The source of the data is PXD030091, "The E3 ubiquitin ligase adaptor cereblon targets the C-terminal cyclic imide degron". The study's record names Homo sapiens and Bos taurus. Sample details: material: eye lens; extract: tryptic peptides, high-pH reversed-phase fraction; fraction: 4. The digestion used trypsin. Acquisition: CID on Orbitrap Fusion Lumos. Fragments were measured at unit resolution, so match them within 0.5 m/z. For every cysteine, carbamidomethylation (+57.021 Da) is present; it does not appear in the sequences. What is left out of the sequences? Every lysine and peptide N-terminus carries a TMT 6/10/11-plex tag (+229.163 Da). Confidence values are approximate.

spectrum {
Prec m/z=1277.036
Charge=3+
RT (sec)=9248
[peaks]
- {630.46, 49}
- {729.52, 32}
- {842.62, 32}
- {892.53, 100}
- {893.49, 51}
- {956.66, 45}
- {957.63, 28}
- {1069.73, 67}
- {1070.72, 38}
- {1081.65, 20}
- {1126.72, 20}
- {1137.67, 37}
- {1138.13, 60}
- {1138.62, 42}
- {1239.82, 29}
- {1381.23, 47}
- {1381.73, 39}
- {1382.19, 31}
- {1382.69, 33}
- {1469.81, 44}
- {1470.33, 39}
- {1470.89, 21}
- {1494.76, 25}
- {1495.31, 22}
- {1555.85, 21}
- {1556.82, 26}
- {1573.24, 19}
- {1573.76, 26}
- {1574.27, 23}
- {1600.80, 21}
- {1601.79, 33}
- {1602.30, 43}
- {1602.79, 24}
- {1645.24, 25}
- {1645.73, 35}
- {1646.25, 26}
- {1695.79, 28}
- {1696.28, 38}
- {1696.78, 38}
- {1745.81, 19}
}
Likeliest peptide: AITDVINIGIGGSDLGPLMVTEALKPYSSEGPR 90%
Modifications: only the fixed ones; Chemical formula: C164[13C]8H284N40[15N]2O53S; Intensity explained: 46%; Bond coverage: 9 of 32; From protein: Glucose-6-phosphate isomerase (GPI, Q3ZBD7); Location: 148-180; Measured neutral mass: 3828.086 Da; Order not fixed by the main ion series: A1-D4, G11-D14, L15-K25, P26-R33
Assigned peaks: y8+ = 892.53; y19++ = 1137.67; y27++ = 1494.76; y29++ = 1600.80; b4+ = 630.46; b5+ = 729.52; b6+ = 842.62; b7+ = 956.66; b8+ = 1069.73; b9+ = 1126.72; b10+ = 1239.82; b14+ = 1555.85; b25++ = 1469.81; y8+ 13C = 893.49; b7+ 13C = 957.63; b8+ 13C = 1070.72